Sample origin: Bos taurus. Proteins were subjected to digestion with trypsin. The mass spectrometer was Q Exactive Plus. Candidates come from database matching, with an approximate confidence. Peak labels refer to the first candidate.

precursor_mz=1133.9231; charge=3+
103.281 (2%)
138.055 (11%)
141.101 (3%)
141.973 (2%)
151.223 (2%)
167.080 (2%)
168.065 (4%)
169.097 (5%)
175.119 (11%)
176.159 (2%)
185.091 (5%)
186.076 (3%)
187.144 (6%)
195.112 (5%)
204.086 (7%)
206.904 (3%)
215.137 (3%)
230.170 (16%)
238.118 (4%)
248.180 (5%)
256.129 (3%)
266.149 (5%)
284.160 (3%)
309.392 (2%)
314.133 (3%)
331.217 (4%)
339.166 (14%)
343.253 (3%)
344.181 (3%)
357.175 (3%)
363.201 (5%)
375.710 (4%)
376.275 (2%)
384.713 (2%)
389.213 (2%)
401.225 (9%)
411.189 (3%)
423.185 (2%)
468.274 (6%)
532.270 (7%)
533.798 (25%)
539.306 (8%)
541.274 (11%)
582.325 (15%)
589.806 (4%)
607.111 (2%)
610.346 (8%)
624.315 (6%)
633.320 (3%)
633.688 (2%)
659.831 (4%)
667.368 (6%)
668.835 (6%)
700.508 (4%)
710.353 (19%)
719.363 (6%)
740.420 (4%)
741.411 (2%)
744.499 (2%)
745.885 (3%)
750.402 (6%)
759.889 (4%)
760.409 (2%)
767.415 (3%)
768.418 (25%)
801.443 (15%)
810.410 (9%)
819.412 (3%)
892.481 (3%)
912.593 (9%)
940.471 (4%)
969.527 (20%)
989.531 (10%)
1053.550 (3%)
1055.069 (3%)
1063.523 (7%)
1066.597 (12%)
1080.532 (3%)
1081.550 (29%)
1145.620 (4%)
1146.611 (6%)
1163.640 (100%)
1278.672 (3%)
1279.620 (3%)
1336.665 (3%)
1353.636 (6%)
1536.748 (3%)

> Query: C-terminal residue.
The residue is arginine (R).

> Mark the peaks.
175.12 y1; 389.21 y3; 195.11 y3^2; 801.44 y7; 401.23 y7^2; 969.53 y9; 1066.60 y10; 533.80 y10^2; 1163.64 y11; 582.33 y11^2; 1278.67 y12; 331.22 b1; 468.27 b2; 539.31 b3; 610.35 b4; 667.37 b5; 768.42 b6; 384.71 b6^2; 1081.55 b9; 541.27 b9^2; 589.81 b10^2; 633.32 b11^2; 1336.67 b12; 668.84 b12^2; 719.36 b13^2; 819.41 b15^2; 940.47 b17^2; 344.18 y6-NH3^2; 1145.62 y11-H2O; 1146.61 y11-NH3; 750.40 b6-H2O; 375.71 b6-H2O^2; 1063.52 b9-H2O; 532.27 b9-H2O^2; 624.32 b11-H2O^2; 659.83 b12-H2O^2; 710.35 b13-H2O^2; 759.89 b14-H2O^2; 810.41 b15-H2O^2; 740.42 a6; 1053.55 a9; 141.10 int. PA-CO; 167.08 int. PS-H2O; 169.10 int. PA; 185.09 int. PS; 187.14 int. TI-CO; 215.14 int. TI; 238.12 int. GTP-H2O; 256.13 int. GTP; 266.15 int. PPA; 314.13 int. PSE; 357.18 int. PSAT; 363.20 int. PPPA; 411.19 int. PSEP; 230.17 whole tag

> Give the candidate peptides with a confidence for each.
#1 (tmt)-THAAGTPSEPSATVTIEELDPPPAPTLTVDR - 0.99

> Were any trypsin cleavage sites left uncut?
Missed sites: 0.

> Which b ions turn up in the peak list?
b1, b2, b3, b4, b5, b6, b9, b10, b11, b12, b13, b15 and b17.

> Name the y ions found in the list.
y1, y3, y7, y9, y10, y11 and y12.

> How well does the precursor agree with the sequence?
Theoretical m/z 1133.9209; mass error +2.0 ppm.